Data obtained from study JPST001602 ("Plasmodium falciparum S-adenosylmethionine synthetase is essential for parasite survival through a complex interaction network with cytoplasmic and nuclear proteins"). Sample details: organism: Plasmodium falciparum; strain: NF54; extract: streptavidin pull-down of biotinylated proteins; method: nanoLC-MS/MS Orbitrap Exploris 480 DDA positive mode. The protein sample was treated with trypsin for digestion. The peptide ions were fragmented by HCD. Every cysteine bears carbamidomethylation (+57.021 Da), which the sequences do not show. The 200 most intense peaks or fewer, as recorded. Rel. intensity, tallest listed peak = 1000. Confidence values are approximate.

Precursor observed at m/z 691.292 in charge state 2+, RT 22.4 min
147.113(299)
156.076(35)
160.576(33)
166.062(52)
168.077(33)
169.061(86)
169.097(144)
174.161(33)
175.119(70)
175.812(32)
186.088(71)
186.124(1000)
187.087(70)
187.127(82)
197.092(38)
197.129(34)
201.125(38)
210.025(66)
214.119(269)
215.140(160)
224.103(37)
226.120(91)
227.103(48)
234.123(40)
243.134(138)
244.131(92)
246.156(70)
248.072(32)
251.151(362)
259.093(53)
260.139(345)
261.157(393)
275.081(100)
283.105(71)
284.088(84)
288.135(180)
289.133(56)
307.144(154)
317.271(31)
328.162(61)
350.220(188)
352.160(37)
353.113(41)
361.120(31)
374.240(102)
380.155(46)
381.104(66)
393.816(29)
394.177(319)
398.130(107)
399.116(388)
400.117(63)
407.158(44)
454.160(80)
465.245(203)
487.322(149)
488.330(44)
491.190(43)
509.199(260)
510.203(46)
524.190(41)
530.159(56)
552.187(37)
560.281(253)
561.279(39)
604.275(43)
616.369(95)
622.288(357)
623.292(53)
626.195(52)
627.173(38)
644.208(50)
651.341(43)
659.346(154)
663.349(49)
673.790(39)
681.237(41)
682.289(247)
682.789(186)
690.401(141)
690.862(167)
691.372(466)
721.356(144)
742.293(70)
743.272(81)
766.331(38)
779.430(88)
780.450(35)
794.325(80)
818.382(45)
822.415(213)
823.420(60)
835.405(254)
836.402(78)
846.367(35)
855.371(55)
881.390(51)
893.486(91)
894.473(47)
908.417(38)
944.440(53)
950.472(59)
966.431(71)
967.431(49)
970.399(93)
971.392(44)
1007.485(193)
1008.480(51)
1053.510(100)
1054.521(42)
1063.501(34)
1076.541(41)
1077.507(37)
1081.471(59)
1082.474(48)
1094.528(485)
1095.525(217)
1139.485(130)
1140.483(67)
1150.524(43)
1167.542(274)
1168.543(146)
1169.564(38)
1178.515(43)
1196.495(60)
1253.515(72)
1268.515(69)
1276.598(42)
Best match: QGDDMNVLDSCK [0.99]
Modifications: only the fixed ones
Chemical formula: C53H88N16O23S2
Monoisotopic mass: 1380.5650 Da
Matched intensity: 28%
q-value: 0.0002
Neutral mass: 1380.569 Da
Fragment ions:
399.116 b4-NH3
622.288 y5
394.177 y3
147.113 y1
509.199 y4
835.405 y7
682.289 parent-H2O(2+)
682.789 parent-H2O(2+) 13C
307.144 y2
721.356 y6
398.130 b4-H2O
970.399 b9-H2O
169.061 b2-NH3
284.088 b3-NH3
743.272 b7-NH3
836.402 y7 13C
1253.515 y11
186.088 b2
283.105 b3-H2O
400.117 b4-NH3 13C
1196.495 y10
1081.471 y9
289.133 y2-H2O
530.159 b5-NH3
855.371 b8-H2O
623.292 y5 13C
1082.474 y9 13C
510.203 y4 13C
491.190 y4-H2O
604.275 y5-H2O
168.077 b2-H2O
361.120 DMN internal
Likely co-fragmented peptide: NVNCNYELINK/2 at m/z 690.83, with b2 214.119, y2 261.157, b3 328.162, y3 374.240, y4 487.322, y5 616.369, y6 779.430, y8 1053.510, y9 1167.542